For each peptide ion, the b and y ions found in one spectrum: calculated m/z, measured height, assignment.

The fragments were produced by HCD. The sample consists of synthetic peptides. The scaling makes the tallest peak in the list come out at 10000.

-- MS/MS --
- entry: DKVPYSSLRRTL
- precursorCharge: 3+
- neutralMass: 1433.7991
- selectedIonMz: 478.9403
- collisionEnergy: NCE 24
#m/z|rel. int.|Annotation
132.102|24|y_1
244.129|1267|b_2
343.198|1473|b_3
416.754|14|y_7²⁺
440.250|28|b_4
498.285|82|y_8²⁺
546.812|10000|y_9²⁺
596.346|4102|y_10²⁺
601.836|19|b_10²⁺
660.393|23|y_11²⁺

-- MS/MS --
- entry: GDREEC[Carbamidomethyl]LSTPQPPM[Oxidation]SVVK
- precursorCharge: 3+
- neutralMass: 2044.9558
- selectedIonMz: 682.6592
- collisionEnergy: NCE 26
#m/z|rel. int.|Annotation
147.113|1011|y_1
246.181|443|y_2
374.140|473|b_6²⁺
387.215|4861|y_7²⁺
430.682|390|b_7²⁺
474.198|496|b_8²⁺
499.771|7778|y_9²⁺
524.722|407|b_9²⁺
550.294|1109|y_10²⁺
637.278|558|b_11²⁺
747.273|688|b_6
773.423|10000|y_7
860.357|1663|b_7
901.481|305|y_8
947.389|1104|b_8
998.534|4238|y_9
1048.436|5728|b_9
1099.582|387|y_10
1273.548|461|b_11

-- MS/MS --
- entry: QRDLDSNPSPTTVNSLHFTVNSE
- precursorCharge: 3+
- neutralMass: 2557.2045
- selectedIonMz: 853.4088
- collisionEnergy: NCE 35
#m/z|rel. int.|Annotation
148.060|1696|y_1
235.092|2668|y_2
257.143|615|b_4²⁺
285.167|411|b_2
314.656|134|b_5²⁺
349.135|499|y_3
358.172|177|b_6²⁺
400.194|720|b_3
415.194|354|b_7²⁺
463.720|262|b_8²⁺
507.236|182|b_9²⁺
513.278|778|b_4
549.251|154|y_5
628.305|4053|b_5
715.337|1752|b_6
763.366|136|b_14²⁺
806.882|149|b_15²⁺
829.380|10000|b_7
833.379|895|y_7
865.423|86|y_16²⁺
926.433|220|b_8
931.953|237|b_17²⁺
1005.487|109|b_18²⁺
1013.465|2808|b_9
1033.495|237|y_9
1147.538|281|y_10
1211.565|168|b_11
1347.654|126|y_12
1525.724|85|b_14
1545.754|316|y_14
1725.840|189|b_16

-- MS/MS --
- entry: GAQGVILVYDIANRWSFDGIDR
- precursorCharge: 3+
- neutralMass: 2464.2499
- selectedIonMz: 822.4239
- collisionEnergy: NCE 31
#m/z|rel. int.|Annotation
129.066|725|b_2
175.119|1952|y_1
257.124|792|b_3
314.146|1495|b_4
413.214|1364|b_5
460.251|2627|y_4
526.298|2671|b_6
633.305|368|y_10²⁺
639.382|5449|b_7
725.365|1998|y_12²⁺
738.451|391|b_8
782.879|1081|y_13²⁺
864.410|4202|y_14²⁺
913.945|3411|y_15²⁺
970.487|6738|y_16²⁺
1027.029|10000|y_17²⁺
1076.563|2015|y_18²⁺
1105.074|5439|y_19²⁺
1169.103|436|y_20²⁺

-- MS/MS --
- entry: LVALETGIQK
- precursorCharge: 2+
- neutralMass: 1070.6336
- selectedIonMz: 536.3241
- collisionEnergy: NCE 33
#m/z|rel. int.|Annotation
147.113|1206|y_1
213.160|5557|b_2
275.171|1409|y_2
284.197|2349|b_3
388.255|348|y_3
394.729|73|y_7²⁺
397.281|93|b_4
445.277|970|y_4
479.782|123|y_9²⁺
546.325|2192|y_5
675.367|2749|y_6
684.393|128|b_7
788.451|2408|y_7
859.488|10000|y_8
958.557|960|y_9

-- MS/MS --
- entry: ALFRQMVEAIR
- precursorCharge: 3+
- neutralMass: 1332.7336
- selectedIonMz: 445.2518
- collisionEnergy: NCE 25
#m/z|rel. int.|Annotation
175.119|365|y_1
180.124|14|y_3²⁺
185.128|677|b_2
244.653|14|b_4²⁺
288.203|151|y_2
294.179|84|y_5²⁺
308.682|114|b_5²⁺
332.197|16|b_3
359.240|875|y_3
359.699|18|y_6²⁺
374.202|178|b_6²⁺
423.729|39|y_7²⁺
423.736|39|b_7²⁺
488.283|2993|y_4
501.779|508|y_8²⁺
575.313|10000|y_9²⁺
587.351|939|y_5
616.357|440|b_5
631.856|851|y_10²⁺
718.392|120|y_6
747.397|944|b_6
846.450|226|y_7
846.465|226|b_7
975.508|77|b_8
1046.545|12|b_9

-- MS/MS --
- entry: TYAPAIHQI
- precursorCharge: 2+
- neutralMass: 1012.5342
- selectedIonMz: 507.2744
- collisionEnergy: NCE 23
#m/z|rel. int.|Annotation
132.102|837|y_1
265.118|8296|b_2
336.155|3916|b_3
339.700|3613|y_6²⁺
375.219|2484|y_7²⁺
397.219|733|y_3
441.727|724|b_8²⁺
678.393|10000|y_6
749.430|9268|y_7

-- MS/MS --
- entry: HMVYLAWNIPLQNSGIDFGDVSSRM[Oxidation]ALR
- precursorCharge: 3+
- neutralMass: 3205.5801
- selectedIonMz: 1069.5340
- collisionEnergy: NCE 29
#m/z|rel. int.|Annotation
175.119|2362|y_1
269.107|10000|b_2
368.175|5947|b_3
468.258|1945|y_8²⁺
525.772|576|y_9²⁺
531.238|3711|b_4
627.817|2861|y_11²⁺
644.323|4211|b_5
715.360|4224|b_6
770.383|603|y_14²⁺
813.899|545|y_15²⁺
901.439|1609|b_7
935.509|1300|y_8
1015.482|1740|b_8
1040.018|6509|y_19²⁺
1096.560|1334|y_20²⁺
1128.566|2607|b_9
1153.582|3306|y_21²⁺
1246.621|4736|y_22²⁺
1254.626|1759|y_11
1282.140|4260|y_23²⁺
1338.682|1825|y_24²⁺
1338.703|1825|b_11
1420.213|2478|y_25²⁺
1469.748|2886|y_26²⁺
1535.268|958|y_27²⁺